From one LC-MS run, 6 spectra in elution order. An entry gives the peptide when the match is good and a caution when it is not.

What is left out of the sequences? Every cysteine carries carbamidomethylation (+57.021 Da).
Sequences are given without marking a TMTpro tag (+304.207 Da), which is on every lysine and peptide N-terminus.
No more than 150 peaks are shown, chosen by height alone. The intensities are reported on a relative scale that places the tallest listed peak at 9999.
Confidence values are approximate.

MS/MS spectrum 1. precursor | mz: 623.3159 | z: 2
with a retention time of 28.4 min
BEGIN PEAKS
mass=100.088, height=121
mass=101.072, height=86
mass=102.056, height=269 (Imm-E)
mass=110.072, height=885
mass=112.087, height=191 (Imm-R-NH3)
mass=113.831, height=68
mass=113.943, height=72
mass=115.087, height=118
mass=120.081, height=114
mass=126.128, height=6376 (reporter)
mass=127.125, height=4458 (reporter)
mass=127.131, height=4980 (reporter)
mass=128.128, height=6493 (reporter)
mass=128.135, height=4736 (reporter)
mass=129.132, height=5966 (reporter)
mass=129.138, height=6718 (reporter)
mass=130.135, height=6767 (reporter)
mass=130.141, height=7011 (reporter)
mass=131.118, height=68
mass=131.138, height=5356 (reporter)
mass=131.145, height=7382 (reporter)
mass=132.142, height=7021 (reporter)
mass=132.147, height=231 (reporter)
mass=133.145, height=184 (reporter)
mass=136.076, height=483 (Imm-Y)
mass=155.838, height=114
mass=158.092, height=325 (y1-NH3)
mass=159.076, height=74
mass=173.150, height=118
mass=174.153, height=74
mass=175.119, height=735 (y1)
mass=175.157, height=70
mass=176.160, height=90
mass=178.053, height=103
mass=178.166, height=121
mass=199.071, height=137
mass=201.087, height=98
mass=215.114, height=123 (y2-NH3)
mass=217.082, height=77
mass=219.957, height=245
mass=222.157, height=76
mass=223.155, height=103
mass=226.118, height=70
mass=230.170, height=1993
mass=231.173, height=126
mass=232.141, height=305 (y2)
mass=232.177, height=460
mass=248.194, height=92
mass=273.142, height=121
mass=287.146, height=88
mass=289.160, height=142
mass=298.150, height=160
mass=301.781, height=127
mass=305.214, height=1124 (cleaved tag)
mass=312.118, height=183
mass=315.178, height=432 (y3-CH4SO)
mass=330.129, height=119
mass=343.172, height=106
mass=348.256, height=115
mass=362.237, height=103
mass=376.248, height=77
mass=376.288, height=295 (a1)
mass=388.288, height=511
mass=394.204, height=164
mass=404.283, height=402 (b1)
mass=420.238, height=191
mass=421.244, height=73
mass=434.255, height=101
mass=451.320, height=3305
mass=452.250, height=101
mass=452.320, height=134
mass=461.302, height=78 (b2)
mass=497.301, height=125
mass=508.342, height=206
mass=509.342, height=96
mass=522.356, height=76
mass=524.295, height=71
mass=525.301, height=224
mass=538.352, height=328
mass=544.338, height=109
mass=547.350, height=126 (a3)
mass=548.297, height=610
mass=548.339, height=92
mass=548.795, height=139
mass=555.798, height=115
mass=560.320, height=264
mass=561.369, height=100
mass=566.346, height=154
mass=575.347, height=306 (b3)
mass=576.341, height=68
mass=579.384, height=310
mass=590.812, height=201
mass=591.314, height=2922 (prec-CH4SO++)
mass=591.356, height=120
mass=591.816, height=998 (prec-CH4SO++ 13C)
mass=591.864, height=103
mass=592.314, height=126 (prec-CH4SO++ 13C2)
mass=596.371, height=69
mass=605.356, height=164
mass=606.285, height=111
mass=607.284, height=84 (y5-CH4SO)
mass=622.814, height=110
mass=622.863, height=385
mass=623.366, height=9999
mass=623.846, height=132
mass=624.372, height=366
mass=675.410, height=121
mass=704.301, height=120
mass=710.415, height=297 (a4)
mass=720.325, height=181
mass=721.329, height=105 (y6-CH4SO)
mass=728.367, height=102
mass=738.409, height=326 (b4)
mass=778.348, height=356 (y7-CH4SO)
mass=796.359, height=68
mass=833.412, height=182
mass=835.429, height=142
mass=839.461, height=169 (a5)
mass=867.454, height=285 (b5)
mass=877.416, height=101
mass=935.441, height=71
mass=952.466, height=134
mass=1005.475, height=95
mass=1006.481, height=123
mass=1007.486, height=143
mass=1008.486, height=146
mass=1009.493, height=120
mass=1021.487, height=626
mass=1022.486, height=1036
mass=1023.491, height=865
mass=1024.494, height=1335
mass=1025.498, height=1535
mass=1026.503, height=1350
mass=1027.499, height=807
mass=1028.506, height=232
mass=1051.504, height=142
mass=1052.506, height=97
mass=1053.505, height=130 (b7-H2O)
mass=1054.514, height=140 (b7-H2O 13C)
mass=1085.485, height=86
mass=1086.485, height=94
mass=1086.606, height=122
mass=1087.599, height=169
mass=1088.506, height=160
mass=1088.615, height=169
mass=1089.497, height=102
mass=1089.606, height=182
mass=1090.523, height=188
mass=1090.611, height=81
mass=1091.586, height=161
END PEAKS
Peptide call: VGNYEM[Oxidation]GR
ID confidence: fairly confident, 90%
Also possible: none
Molecular formula: C46[13C]7H85N13[15N]2O17S | Share of listed intensity explained: 69% | Bonds covered: 7 of 7 | Residues the ladder does not order: none

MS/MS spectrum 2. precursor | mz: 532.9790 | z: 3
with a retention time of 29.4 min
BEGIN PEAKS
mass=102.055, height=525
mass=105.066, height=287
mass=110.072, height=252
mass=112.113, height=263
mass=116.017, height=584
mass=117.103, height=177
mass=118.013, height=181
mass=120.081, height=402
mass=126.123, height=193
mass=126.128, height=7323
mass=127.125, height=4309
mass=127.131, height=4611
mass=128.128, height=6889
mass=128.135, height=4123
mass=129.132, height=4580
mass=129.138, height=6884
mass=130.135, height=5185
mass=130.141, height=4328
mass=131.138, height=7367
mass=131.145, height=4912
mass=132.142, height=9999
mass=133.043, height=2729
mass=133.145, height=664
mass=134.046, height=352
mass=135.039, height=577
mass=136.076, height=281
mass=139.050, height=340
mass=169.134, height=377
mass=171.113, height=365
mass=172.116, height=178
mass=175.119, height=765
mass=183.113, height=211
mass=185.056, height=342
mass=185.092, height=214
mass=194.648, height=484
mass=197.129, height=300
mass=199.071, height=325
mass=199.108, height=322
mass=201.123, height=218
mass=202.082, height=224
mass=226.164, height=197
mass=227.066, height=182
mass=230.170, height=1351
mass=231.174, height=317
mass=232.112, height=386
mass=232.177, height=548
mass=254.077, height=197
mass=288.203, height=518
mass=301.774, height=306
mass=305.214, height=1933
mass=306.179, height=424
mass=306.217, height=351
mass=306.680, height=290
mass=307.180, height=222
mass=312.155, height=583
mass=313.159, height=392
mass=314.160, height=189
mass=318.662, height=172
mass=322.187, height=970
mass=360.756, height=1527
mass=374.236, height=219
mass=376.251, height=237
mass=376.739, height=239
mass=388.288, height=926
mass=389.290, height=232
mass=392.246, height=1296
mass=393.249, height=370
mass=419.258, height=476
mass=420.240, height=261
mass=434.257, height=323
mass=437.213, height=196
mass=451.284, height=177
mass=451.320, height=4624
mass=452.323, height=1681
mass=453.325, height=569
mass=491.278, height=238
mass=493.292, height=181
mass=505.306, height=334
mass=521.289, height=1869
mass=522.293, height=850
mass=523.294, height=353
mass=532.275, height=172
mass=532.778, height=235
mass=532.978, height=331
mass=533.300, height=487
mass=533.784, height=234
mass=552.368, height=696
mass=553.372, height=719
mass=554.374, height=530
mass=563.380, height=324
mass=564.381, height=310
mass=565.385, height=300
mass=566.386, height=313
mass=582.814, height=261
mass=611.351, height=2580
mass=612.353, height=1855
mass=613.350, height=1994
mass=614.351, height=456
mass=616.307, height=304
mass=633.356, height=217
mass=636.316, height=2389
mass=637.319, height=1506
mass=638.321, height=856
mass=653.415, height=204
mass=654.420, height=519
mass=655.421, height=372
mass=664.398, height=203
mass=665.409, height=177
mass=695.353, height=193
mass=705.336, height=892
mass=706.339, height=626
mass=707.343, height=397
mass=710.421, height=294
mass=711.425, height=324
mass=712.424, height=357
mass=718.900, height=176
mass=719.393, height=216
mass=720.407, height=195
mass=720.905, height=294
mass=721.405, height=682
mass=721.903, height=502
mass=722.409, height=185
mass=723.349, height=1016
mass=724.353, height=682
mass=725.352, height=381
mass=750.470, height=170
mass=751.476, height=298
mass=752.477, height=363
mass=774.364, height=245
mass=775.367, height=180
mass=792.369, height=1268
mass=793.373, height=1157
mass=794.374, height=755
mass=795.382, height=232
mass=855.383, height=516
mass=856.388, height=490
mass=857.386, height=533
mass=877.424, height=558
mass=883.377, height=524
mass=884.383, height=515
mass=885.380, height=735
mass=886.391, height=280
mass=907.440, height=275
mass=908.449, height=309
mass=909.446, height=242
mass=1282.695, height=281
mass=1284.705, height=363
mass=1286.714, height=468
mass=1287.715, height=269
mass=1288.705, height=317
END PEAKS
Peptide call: no reliable match

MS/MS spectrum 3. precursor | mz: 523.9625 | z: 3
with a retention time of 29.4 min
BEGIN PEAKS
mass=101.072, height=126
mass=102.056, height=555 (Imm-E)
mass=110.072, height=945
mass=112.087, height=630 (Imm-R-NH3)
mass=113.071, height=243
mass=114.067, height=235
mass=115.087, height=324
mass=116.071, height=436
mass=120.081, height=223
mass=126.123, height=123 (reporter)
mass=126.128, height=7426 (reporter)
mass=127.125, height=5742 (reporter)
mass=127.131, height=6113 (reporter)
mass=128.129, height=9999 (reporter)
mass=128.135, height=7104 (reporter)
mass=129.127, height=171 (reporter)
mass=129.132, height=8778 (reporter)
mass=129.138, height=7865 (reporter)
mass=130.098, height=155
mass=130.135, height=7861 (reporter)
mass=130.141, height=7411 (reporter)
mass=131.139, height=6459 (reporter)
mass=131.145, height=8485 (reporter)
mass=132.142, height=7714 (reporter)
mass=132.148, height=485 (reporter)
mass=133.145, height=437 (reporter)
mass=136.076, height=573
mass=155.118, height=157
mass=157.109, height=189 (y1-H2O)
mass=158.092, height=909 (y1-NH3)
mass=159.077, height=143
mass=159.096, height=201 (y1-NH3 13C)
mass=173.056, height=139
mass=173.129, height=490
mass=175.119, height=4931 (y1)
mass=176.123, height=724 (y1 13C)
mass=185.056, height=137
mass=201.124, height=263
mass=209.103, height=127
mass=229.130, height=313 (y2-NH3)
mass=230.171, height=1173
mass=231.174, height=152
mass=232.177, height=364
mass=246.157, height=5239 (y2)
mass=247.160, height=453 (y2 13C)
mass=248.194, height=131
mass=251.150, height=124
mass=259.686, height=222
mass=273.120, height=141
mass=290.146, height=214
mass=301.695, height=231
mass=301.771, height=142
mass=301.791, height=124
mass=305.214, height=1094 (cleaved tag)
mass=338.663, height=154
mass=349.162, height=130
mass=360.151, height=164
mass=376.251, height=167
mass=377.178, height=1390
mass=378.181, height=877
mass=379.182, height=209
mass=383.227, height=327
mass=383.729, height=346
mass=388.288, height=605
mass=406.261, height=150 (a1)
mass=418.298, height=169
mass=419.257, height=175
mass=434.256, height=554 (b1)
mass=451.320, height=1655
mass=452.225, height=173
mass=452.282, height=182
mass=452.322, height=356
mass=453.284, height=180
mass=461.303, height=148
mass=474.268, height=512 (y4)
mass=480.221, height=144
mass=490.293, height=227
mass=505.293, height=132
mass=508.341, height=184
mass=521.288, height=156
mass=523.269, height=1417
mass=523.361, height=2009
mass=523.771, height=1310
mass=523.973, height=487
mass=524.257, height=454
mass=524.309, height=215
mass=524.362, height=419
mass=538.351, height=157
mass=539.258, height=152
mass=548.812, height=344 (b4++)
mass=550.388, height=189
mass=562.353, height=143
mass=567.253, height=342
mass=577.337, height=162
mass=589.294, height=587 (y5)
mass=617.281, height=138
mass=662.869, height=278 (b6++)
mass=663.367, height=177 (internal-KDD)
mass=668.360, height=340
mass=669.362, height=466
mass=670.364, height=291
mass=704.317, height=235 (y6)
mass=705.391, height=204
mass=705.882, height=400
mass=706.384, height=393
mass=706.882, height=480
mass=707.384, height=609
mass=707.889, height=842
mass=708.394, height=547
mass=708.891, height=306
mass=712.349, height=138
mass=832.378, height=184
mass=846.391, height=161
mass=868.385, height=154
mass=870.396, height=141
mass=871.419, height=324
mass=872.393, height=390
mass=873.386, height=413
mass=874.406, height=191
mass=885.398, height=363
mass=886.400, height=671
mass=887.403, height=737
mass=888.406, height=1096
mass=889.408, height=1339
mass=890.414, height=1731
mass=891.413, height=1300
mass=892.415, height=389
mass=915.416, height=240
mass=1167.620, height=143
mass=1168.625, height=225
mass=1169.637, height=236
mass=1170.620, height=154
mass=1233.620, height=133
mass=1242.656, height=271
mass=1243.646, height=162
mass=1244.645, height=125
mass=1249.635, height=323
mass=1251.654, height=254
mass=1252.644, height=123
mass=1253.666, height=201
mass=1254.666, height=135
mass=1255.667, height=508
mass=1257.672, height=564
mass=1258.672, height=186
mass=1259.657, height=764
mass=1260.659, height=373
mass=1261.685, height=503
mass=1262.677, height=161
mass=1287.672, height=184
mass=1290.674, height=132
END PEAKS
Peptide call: EKDDLDAR
ID confidence: fairly confident, 95%
Also possible: none
Molecular formula: C54[13C]14H114N14[15N]4O23 | Share of listed intensity explained: 71% | Bonds covered: 6 of 7 | Residues the ladder does not order: L5-D6

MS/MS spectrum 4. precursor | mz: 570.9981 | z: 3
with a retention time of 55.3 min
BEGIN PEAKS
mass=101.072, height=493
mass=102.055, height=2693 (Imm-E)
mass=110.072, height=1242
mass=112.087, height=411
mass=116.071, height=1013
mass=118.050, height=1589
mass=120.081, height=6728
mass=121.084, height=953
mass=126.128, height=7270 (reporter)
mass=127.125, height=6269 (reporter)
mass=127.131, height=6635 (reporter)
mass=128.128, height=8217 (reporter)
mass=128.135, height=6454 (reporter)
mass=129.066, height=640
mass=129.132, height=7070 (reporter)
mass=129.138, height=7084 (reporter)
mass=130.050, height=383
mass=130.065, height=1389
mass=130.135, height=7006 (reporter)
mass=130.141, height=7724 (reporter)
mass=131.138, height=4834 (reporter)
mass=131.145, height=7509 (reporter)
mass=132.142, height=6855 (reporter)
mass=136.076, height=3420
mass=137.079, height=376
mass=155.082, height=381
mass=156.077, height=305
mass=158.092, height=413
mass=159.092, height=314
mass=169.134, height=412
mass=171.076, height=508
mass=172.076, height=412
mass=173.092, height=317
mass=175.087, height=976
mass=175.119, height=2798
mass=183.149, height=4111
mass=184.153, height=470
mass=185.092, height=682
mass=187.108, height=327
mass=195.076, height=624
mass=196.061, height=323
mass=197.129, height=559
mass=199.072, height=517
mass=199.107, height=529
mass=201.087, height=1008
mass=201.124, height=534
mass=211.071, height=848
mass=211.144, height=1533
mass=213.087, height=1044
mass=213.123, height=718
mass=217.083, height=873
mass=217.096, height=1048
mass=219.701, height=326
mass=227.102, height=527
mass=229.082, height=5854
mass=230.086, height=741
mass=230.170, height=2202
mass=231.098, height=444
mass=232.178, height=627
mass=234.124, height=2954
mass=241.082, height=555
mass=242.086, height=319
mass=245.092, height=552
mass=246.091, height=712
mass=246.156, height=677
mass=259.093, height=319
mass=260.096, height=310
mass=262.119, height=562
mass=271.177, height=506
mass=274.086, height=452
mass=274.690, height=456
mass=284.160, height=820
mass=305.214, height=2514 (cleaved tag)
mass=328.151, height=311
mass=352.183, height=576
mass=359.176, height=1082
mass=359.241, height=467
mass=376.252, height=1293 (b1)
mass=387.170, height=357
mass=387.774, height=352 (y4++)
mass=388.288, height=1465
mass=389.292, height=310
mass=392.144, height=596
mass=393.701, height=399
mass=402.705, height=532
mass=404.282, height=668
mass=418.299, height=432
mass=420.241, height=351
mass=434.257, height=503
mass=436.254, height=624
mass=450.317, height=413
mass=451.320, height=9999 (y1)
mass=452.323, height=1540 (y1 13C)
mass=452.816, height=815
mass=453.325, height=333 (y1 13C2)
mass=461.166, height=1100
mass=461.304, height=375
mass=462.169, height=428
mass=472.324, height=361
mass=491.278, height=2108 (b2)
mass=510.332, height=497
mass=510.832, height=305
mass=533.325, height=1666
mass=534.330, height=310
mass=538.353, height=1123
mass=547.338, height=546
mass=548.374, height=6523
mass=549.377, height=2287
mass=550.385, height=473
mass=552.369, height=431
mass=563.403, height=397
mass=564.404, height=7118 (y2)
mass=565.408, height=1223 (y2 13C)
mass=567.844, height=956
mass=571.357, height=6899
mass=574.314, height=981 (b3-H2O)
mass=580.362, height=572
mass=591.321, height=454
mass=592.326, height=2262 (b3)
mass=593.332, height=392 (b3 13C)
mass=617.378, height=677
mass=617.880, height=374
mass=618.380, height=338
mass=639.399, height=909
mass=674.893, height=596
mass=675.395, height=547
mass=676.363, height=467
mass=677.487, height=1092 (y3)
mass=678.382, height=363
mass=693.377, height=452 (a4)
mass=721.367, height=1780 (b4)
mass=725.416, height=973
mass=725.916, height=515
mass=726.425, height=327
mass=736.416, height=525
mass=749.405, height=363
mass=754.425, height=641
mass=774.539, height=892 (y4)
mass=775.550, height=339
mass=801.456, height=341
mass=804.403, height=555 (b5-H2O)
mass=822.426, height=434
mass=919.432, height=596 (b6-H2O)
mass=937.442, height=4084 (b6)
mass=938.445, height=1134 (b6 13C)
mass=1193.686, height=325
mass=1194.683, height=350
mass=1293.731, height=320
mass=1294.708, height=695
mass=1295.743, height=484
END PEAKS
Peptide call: ADTETDPILK
ID confidence: confident, 99%
Also possible: none
Molecular formula: C63[13C]14H129N13[15N]4O25 | Share of listed intensity explained: 54% | Bonds covered: 8 of 9 | Residues the ladder does not order: T5-D6

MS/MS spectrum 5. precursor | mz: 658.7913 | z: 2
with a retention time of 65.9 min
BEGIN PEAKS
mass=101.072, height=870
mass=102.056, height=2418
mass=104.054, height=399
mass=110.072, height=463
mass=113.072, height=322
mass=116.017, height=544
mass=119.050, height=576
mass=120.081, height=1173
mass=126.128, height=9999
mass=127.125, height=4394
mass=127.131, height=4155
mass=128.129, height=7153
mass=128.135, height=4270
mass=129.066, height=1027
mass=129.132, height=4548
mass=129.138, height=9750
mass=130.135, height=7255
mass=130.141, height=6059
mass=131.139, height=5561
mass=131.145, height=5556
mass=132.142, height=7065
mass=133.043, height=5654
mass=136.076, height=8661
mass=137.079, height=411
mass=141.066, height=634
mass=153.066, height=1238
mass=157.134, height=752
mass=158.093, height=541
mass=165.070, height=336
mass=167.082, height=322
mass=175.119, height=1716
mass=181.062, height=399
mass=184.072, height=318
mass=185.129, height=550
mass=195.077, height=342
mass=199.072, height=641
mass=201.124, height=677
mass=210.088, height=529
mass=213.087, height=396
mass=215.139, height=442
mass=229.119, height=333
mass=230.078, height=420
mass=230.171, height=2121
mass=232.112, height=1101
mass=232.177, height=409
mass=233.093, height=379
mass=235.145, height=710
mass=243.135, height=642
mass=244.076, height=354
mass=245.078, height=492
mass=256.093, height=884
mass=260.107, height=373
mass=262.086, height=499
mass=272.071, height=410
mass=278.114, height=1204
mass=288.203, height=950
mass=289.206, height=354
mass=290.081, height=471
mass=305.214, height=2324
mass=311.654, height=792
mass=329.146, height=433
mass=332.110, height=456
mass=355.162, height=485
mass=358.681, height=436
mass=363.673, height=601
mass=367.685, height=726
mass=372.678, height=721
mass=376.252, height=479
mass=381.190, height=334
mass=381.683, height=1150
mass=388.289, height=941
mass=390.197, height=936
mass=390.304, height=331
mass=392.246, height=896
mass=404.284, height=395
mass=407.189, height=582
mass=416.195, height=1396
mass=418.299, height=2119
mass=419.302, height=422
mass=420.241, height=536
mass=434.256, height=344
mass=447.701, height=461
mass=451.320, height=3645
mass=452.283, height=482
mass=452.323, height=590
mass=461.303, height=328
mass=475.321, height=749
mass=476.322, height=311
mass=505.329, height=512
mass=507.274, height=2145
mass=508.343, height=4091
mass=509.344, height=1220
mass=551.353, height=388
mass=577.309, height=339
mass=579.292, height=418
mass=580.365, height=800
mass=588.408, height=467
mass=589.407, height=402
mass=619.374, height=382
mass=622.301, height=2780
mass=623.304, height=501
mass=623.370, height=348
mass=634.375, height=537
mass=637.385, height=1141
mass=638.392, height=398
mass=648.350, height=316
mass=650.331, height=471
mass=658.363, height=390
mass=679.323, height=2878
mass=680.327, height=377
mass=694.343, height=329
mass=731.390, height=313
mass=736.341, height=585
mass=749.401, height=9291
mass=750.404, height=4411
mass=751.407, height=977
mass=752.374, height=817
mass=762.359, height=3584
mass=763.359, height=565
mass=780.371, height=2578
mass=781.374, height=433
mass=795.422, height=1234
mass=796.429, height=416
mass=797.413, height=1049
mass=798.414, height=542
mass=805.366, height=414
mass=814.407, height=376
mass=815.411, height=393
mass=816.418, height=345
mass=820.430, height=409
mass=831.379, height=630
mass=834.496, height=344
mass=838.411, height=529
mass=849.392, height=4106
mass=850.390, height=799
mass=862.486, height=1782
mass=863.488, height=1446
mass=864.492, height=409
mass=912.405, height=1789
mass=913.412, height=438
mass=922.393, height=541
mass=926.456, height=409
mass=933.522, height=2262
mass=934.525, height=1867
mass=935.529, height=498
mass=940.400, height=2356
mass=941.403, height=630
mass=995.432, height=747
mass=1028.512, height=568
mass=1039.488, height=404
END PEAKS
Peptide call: none found

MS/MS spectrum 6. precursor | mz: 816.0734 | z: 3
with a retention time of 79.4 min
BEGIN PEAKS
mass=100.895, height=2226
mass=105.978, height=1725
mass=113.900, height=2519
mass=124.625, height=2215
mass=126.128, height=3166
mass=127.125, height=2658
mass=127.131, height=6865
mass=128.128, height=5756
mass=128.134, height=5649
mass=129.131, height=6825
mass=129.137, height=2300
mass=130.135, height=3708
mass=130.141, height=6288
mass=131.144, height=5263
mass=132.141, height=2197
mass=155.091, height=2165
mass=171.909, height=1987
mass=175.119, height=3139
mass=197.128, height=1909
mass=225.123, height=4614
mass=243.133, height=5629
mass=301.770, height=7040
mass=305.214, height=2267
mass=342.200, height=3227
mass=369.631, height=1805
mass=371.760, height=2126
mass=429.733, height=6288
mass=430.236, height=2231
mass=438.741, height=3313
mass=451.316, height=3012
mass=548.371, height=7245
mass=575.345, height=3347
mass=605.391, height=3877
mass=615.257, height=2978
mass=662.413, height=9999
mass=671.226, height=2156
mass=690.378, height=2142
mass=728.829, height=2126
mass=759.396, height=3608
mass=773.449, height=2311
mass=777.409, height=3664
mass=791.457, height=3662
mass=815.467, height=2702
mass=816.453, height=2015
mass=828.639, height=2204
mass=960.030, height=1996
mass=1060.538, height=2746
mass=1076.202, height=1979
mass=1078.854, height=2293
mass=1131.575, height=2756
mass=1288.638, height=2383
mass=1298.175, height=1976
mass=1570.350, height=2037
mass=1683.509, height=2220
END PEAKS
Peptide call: unknown

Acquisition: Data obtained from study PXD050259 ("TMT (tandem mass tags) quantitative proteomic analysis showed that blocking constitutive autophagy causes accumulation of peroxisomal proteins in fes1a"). Sample: Arabidopsis thaliana. Experimental condition: material: seedlings; medium: MS solid medium. Enzyme used for proteolysis: trypsin. Instrument and fragmentation method: Q Exactive HF, HCD.